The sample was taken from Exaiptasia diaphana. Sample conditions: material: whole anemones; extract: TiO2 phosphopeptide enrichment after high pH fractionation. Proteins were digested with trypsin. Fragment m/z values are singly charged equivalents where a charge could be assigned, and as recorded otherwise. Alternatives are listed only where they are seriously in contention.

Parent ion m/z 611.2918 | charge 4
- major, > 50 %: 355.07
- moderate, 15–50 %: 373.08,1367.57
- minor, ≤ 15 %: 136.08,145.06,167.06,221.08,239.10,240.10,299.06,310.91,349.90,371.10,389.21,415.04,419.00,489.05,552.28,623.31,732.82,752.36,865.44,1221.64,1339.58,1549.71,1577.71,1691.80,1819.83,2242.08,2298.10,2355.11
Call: SGGSLEDQVIQTNPILEAYGNAK with a calcium ion in place of two protons (+37.947 Da); the site is not settled
Confidence: uncertain
Fragment matches: 136.08 -> Imm-Y | 145.06 -> b2 | 389.21 -> y4 | 552.28 -> y5 | 623.31 -> y6 | 752.36 -> y7 | 865.44 -> y8 | 1339.58 -> a13 | 1367.57 -> b13 | 1549.71 -> a15 | 1577.71 -> b15 | 1819.83 -> b17 | 2298.10 -> y21 | 2355.11 -> y22